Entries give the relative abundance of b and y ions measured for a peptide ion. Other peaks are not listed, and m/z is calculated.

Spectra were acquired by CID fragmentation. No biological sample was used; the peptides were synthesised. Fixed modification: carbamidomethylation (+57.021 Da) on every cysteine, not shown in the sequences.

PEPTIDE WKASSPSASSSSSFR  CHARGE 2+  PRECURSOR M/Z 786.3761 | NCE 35
(315.182,13%) = b2+
(322.187,1%) = y2+
(386.219,10%) = b3+
(409.219,3%) = y3+
(473.251,4%) = b4+
(495.238,2%) = b10++
(496.251,2%) = y4+
(506.738,4%) = y10++
(550.254,2%) = y11++
(560.283,18%) = b5+
(583.283,4%) = y5+
(625.786,2%) = b13++
(629.289,2%) = y13++
(657.336,2%) = b6+
(670.315,7%) = y6+
(693.336,25%) = y14++
(699.320,2%) = b14++
(744.367,3%) = b7+
(757.348,11%) = y7+
(815.405,4%) = b8+
(828.385,5%) = y8+
(902.437,4%) = b9+
(915.417,5%) = y9+
(989.469,2%) = b10+
(1012.469,100%) = y10+
(1076.501,1%) = b11+
(1099.501,26%) = y11+
(1186.533,39%) = y12+
(1257.571,86%) = y13+
(1397.633,2%) = b14+

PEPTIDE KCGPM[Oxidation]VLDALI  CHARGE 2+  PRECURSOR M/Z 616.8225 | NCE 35
(245.186,11%) = y2+
(289.133,1%) = b2+
(316.223,2%) = y3+
(346.154,3%) = b3+
(401.701,1%) = b7++
(431.250,4%) = y4+
(459.215,3%) = b8++
(494.733,39%) = b9++
(544.334,8%) = y5+
(551.275,100%) = b10++
(590.242,7%) = b5+
(643.403,3%) = y6+
(689.311,18%) = b6+
(802.395,25%) = b7+
(887.491,1%) = y8+
(917.422,9%) = b8+
(944.512,3%) = y9+
(988.459,37%) = b9+
(1101.543,15%) = b10+

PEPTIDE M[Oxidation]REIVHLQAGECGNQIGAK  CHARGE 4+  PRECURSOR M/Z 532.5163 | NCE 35
(218.150,4%) = y2+
(258.661,2%) = y5++
(261.471,1%) = b6+++
(275.171,29%) = y3+
(299.165,1%) = b7+++
(304.144,1%) = b2+
(315.682,3%) = y6++
(344.193,5%) = y7++
(365.531,2%) = b9+++
(384.538,2%) = b10+++
(388.255,26%) = y4+
(391.703,1%) = b6++
(424.208,31%) = y8++
(427.552,23%) = b11+++
(433.186,9%) = b3+
(448.245,2%) = b7++
(480.896,31%) = b12+++
(488.729,7%) = y9++
(494.909,2%) = y14+++
(499.903,16%) = b13+++
(512.274,15%) = b8++
(516.314,30%) = y5+
(517.240,19%) = y10++
(537.917,4%) = b14+++
(546.270,1%) = b4+
(547.792,17%) = b9++
(576.303,23%) = b10++
(580.603,64%) = b15+++
(618.298,32%) = b16+++
(630.357,23%) = y6+
(637.305,22%) = b17+++
(640.824,100%) = b11++
(645.339,3%) = b5+
(660.674,14%) = y18+++
(673.330,2%) = y13++
(687.378,37%) = y7+
(720.840,29%) = b12++
(741.860,2%) = y14++
(749.350,13%) = b13++
(791.394,1%) = y15++
(806.372,8%) = b14++
(847.409,6%) = y8+
(847.936,1%) = y16++
(870.401,18%) = b15++

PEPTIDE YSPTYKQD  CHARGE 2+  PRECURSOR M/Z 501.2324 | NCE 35
(251.103,13%) = b2+
(376.185,100%) = y6++
(390.198,1%) = y3+
(419.701,2%) = y7++
(434.714,7%) = b7++
(553.262,4%) = y4+
(612.266,1%) = b5+
(654.309,3%) = y5+
(740.361,1%) = b6+
(751.362,41%) = y6+
(838.394,1%) = y7+
(868.420,2%) = b7+

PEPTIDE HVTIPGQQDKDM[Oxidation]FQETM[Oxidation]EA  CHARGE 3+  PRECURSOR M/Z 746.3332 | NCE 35
(237.135,3%) = b2+
(366.133,8%) = y3+
(367.203,2%) = b7++
(431.233,2%) = b8++
(451.266,20%) = b4+
(467.181,15%) = y4+
(488.746,6%) = b9++
(552.793,3%) = b10++
(596.223,12%) = y5+
(605.341,2%) = b6+
(610.307,9%) = b11++
(631.257,3%) = y10++
(683.825,20%) = b12++
(688.771,6%) = y11++
(724.282,17%) = y6+
(733.399,4%) = b7+
(757.359,15%) = b13++
(821.388,68%) = b14++
(861.458,5%) = b8+
(871.350,10%) = y7+
(885.909,100%) = b15++
(893.867,14%) = y15++
(936.433,60%) = b16++
(976.485,4%) = b9+
(1000.932,9%) = y17++
(1009.951,90%) = b17++
(1018.386,2%) = y8+
(1074.472,4%) = b18++
(1133.413,4%) = y9+

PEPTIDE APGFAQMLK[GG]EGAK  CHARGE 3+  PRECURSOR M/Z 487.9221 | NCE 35
(147.113,5%) = y1+
(169.097,7%) = b2+
(218.150,2%) = y2+
(275.171,12%) = y3+
(323.680,9%) = y5++
(373.187,12%) = b4+
(380.222,14%) = y6++
(404.214,28%) = y4+
(444.224,9%) = b5+
(445.742,23%) = y7++
(509.771,2%) = y8++
(529.776,2%) = b9++
(545.290,21%) = y9++
(572.283,23%) = b6+
(594.297,5%) = b10++
(618.824,12%) = y10++
(622.808,5%) = b11++
(646.352,63%) = y5+
(647.335,100%) = y11++
(658.327,7%) = b12++
(695.861,21%) = y12++
(703.323,33%) = b7+
(759.436,16%) = y6+
(816.407,9%) = b8+
(890.476,9%) = y7+

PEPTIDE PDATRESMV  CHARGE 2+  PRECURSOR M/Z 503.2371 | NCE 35
(213.087,50%) = b2+
(249.127,15%) = y2+
(271.140,5%) = b5++
(284.124,16%) = b3+
(336.159,21%) = y3+
(361.679,3%) = y6++
(379.177,52%) = b7++
(385.172,7%) = b4+
(444.698,99%) = b8++
(454.711,9%) = y8++
(465.201,3%) = y4+
(541.273,17%) = b5+
(621.302,16%) = y5+
(670.315,20%) = b6+
(722.350,35%) = y6+
(757.348,47%) = b7+
(793.387,100%) = y7+
(888.388,52%) = b8+
(908.414,50%) = y8+

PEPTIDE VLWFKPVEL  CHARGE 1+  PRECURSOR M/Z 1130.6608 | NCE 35
(360.213,2%) = y3+
(399.239,46%) = b3+
(457.266,12%) = y4+
(546.307,79%) = b4+
(585.361,28%) = y5+
(674.402,29%) = b5+
(732.429,28%) = y6+
(771.455,10%) = b6+
(870.524,39%) = b7+
(918.508,34%) = y7+
(999.566,100%) = b8+
(1031.592,3%) = y8+

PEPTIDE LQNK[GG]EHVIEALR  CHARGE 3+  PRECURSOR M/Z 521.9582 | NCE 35
(242.150,8%) = b2+
(359.240,3%) = y3+
(419.251,5%) = y7++
(432.720,6%) = b6++
(482.254,10%) = b7++
(483.772,18%) = y8++
(488.283,6%) = y4+
(538.796,1%) = b8++
(598.331,2%) = b4+
(601.367,17%) = y5+
(603.317,2%) = b9++
(604.841,8%) = y9++
(661.862,100%) = y10++
(700.435,5%) = y6+
(725.892,6%) = y11++
(837.494,1%) = y7+

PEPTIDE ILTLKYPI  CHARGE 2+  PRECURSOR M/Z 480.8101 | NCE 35
(227.175,34%) = b2+
(229.155,6%) = y2+
(328.223,8%) = b3+
(366.736,2%) = b6++
(367.726,6%) = y6++
(392.218,4%) = y3+
(415.263,15%) = b7++
(424.268,15%) = y7++
(441.307,3%) = b4+
(520.313,7%) = y4+
(569.402,2%) = b5+
(633.397,11%) = y5+
(732.465,9%) = b6+
(734.445,100%) = y6+
(829.518,3%) = b7+
(847.529,4%) = y7+

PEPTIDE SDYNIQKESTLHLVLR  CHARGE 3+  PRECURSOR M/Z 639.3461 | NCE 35
(250.681,14%) = y4++
(288.203,7%) = y2+
(319.211,46%) = y5++
(366.130,7%) = b3+
(375.753,11%) = y6++
(387.271,46%) = y3+
(426.277,7%) = y7++
(469.793,29%) = y8++
(480.173,21%) = b4+
(489.730,7%) = b8++
(500.355,100%) = y4+
(534.314,18%) = y9++
(583.770,4%) = b10++
(593.257,21%) = b5+
(598.362,46%) = y10++
(662.391,32%) = y11++
(708.841,46%) = b12++
(718.933,64%) = y12++
(721.315,7%) = b6+
(750.498,21%) = y6+
(765.383,25%) = b13++
(775.954,46%) = y13++
(814.918,11%) = b14++
(849.410,32%) = b7+
(851.546,14%) = y7+
(857.486,57%) = y14++
(871.460,14%) = b15++
(938.578,18%) = y8+
(978.453,18%) = b8+
(1067.621,11%) = y9+
(1166.532,7%) = b10+
(1279.616,14%) = b11+

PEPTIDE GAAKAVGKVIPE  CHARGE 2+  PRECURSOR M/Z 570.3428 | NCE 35
(200.103,2%) = b3+
(245.113,50%) = y2+
(328.198,2%) = b4+
(358.197,4%) = y3+
(371.229,1%) = y7++
(391.748,2%) = b9++
(399.235,7%) = b5+
(406.747,1%) = y8++
(448.290,5%) = b10++
(457.266,3%) = y4+
(470.795,11%) = y9++
(496.816,7%) = b11++
(498.303,14%) = b6+
(506.314,9%) = y10++
(541.832,7%) = y11++
(555.325,11%) = b7+
(585.361,2%) = y5+
(642.382,9%) = y6+
(683.420,5%) = b8+
(741.451,9%) = y7+
(782.488,11%) = b9+
(812.488,9%) = y8+
(895.572,100%) = b10+
(940.583,2%) = y9+
(992.625,2%) = b11+
(1011.620,1%) = y10+